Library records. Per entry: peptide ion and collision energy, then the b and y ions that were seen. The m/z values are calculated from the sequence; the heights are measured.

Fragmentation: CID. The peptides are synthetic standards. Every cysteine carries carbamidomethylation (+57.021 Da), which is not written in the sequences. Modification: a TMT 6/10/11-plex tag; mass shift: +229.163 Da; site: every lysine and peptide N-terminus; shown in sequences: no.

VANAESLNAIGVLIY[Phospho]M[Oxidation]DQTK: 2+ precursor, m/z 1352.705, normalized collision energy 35
> (376.276, 10) (y1)
> (477.323, 50) (y2)
> (514.319, 90) (b3)
> (585.356, 70) (b4)
> (605.382, 320) (y3)
> (714.398, 320) (b5)
> (720.409, 50) (y4)
> (801.430, 180) (b6)
> (803.412, 60) (y11 2+)
> (867.444, 60) (y5)
> (914.514, 230) (b7)
> (996.010, 20) (y15 2+)
> (1028.557, 340) (b8)
> (1060.531, 20) (y16 2+)
> (1096.050, 30) (y17 2+)
> (1099.594, 529) (b9)
> (1110.474, 280) (y6)
> (1153.071, 40) (y18 2+)
> (1188.590, 30) (y19 2+)
> (1212.679, 999) (b10)
> (1223.558, 200) (y7)
> (1269.700, 290) (b11)
> (1336.642, 230) (y8)
> (1368.768, 360) (b12)
> (1435.711, 90) (y9)
> (1481.853, 210) (b13)
> (1492.732, 539) (y10)
> (1594.937, 270) (b14)
> (1605.816, 180) (y11)
> (1676.853, 110) (y12)
> (1790.896, 140) (y13)
> (1837.966, 80) (b15)
> (1903.980, 50) (y14)
> (1985.002, 30) (b16)
> (1991.012, 40) (y15)

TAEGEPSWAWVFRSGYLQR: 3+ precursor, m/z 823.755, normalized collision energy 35
> (303.178, 20) (y2)
> (331.218, 50) (b1)
> (402.255, 40) (b2)
> (416.262, 10) (y3)
> (440.243, 20) (y7 2+)
> (513.778, 10) (y8 2+)
> (531.298, 140) (b3)
> (563.312, 30) (y9 2+)
> (579.325, 20) (y4)
> (588.319, 70) (b4)
> (636.346, 50) (y5)
> (656.352, 40) (y10 2+)
> (691.870, 30) (y11 2+)
> (717.362, 490) (b5)
> (723.378, 140) (y6)
> (784.910, 60) (y12 2+)
> (814.414, 50) (b6)
> (873.944, 60) (b13 2+)
> (876.952, 999) (y14 2+)
> (879.480, 20) (y7)
> (901.446, 100) (b7)
> (917.460, 50) (b14 2+)
> (941.473, 30) (y15 2+)
> (945.970, 60) (b15 2+)
> (969.984, 360) (y16 2+)
> (1026.548, 30) (y8)
> (1027.502, 150) (b16 2+)
> (1034.505, 160) (y17 2+)
> (1070.024, 300) (y18 2+)
> (1084.044, 150) (b17 2+)
> (1087.526, 50) (b8)
> (1125.616, 50) (y9)
> (1148.073, 200) (b18 2+)
> (1158.563, 529) (b9)
> (1344.642, 20) (b10)
> (1443.711, 10) (b11)

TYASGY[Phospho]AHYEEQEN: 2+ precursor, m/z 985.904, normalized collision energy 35
> (331.218, 30) (b1)
> (390.162, 40) (y3)
> (474.688, 20) (y7 2+)
> (494.281, 30) (b2)
> (510.207, 20) (y8 2+)
> (519.205, 10) (y4)
> (565.318, 50) (b3)
> (580.752, 40) (b8 2+)
> (631.722, 30) (y9 2+)
> (648.247, 20) (y5)
> (652.350, 50) (b4)
> (660.232, 30) (y10 2+)
> (662.284, 100) (b9 2+)
> (703.748, 30) (y11 2+)
> (709.372, 60) (b5)
> (726.805, 160) (b10 2+)
> (739.267, 30) (y12 2+)
> (791.327, 390) (b11 2+)
> (811.310, 70) (y6)
> (820.799, 180) (y13 2+)
> (855.356, 849) (b12 2+)
> (919.877, 999) (b13 2+)
> (948.369, 50) (y7)
> (952.401, 230) (b6)
> (1019.406, 30) (y8)
> (1023.439, 210) (b7)
> (1160.498, 190) (b8)
> (1262.436, 20) (y9)
> (1319.458, 30) (y10)
> (1323.561, 60) (b9)
> (1406.490, 20) (y11)
> (1452.603, 80) (b10)
> (1477.527, 30) (y12)
> (1581.646, 70) (b11)
> (1640.590, 10) (y13)

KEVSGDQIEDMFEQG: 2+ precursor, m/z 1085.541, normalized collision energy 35
> (587.428, 50) (b1)
> (601.843, 80) (b7 2+)
> (658.385, 80) (b8 2+)
> (716.471, 70) (b2)
> (722.906, 130) (b9 2+)
> (726.276, 10) (y6)
> (780.419, 999) (b10 2+)
> (815.539, 60) (b3)
> (845.940, 280) (b11 2+)
> (902.571, 40) (b4)
> (919.474, 310) (b12 2+)
> (959.593, 20) (b5)
> (983.995, 639) (b13 2+)
> (1048.025, 509) (b14 2+)
> (1074.620, 130) (b6)
> (1202.678, 60) (b7)
> (1315.762, 80) (b8)
> (1444.805, 80) (b9)
> (1559.832, 70) (b10)
> (1690.872, 50) (b11)
> (1837.941, 20) (b12)
> (1966.983, 20) (b13)

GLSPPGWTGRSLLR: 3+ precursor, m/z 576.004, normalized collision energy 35
> (175.119, 96) (y1)
> (287.192, 41) (b1)
> (288.203, 27) (y2)
> (351.224, 41) (y6 2+)
> (400.276, 110) (b2)
> (401.287, 68) (y3)
> (487.308, 424) (b3)
> (488.319, 219) (y4)
> (494.788, 27) (y8 2+)
> (523.299, 55) (y9 2+)
> (619.846, 68) (b10 2+)
> (620.352, 233) (y11 2+)
> (644.420, 14) (y5)
> (663.867, 192) (y12 2+)
> (681.413, 41) (b5)
> (701.442, 27) (y6)
> (719.904, 219) (b12 2+)
> (720.410, 246) (y13 2+)
> (738.435, 246) (b6)
> (776.446, 999) (b13 2+)
> (802.489, 14) (y7)
> (924.514, 41) (b7)
> (1025.562, 14) (b8)

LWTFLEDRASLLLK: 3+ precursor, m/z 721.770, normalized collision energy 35
> (343.254, 200) (b1)
> (358.268, 10) (y4 2+)
> (376.276, 350) (y1)
> (401.784, 10) (y5 2+)
> (437.302, 20) (y6 2+)
> (489.360, 340) (y2)
> (515.353, 999) (y7 2+)
> (529.334, 170) (b2)
> (572.866, 939) (y8 2+)
> (602.444, 260) (y3)
> (630.381, 120) (b3)
> (637.388, 80) (y9 2+)
> (645.856, 190) (b8 2+)
> (681.374, 80) (b9 2+)
> (693.930, 290) (y10 2+)
> (715.528, 60) (y4)
> (724.890, 20) (b10 2+)
> (767.464, 210) (y11 2+)
> (777.450, 140) (b4)
> (781.432, 110) (b11 2+)
> (802.560, 160) (y5)
> (817.988, 370) (y12 2+)
> (837.974, 120) (b12 2+)
> (873.597, 210) (y6)
> (890.534, 150) (b5)
> (894.516, 200) (b13 2+)
> (911.027, 889) (y13 2+)
> (1019.576, 370) (b6)
> (1029.698, 40) (y7)
> (1134.603, 280) (b7)
> (1144.725, 10) (y8)
> (1273.768, 20) (y9)

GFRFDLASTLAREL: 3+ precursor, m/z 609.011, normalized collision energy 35
> (287.192, 29) (b1)
> (295.684, 88) (b3 2+)
> (369.218, 15) (b4 2+)
> (417.246, 15) (y3)
> (426.732, 999) (b5 2+)
> (434.260, 29) (b2)
> (483.274, 103) (b6 2+)
> (488.283, 73) (y4)
> (518.792, 103) (b7 2+)
> (562.309, 73) (b8 2+)
> (590.361, 44) (b3)
> (601.367, 44) (y5)
> (612.832, 59) (b9 2+)
> (669.374, 176) (b10 2+)
> (696.386, 44) (y12 2+)
> (702.414, 88) (y6)
> (704.893, 103) (b11 2+)
> (769.920, 15) (y13 2+)
> (789.446, 147) (y7)
> (852.457, 15) (b5)
> (860.484, 176) (y8)
> (973.568, 411) (y9)
> (1235.663, 15) (y11)

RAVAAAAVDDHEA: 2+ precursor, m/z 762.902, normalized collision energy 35
> (356.156, 100) (y3)
> (385.248, 30) (b6 2+)
> (386.271, 20) (b1)
> (414.180, 20) (y8 2+)
> (420.766, 40) (b7 2+)
> (457.308, 20) (b2)
> (470.301, 30) (b8 2+)
> (471.183, 70) (y4)
> (485.217, 10) (y10 2+)
> (527.814, 190) (b9 2+)
> (556.377, 50) (b3)
> (570.270, 10) (y12 2+)
> (585.327, 899) (b10 2+)
> (586.210, 100) (y5)
> (627.414, 40) (b4)
> (653.857, 250) (b11 2+)
> (685.279, 70) (y6)
> (698.451, 160) (b5)
> (718.378, 999) (b12 2+)
> (756.316, 10) (y7)
> (769.488, 20) (b6)
> (827.353, 50) (y8)
> (840.525, 80) (b7)
> (898.390, 20) (y9)
> (939.594, 90) (b8)
> (969.427, 20) (y10)
> (1054.621, 260) (b9)
> (1169.648, 360) (b10)
> (1306.707, 10) (b11)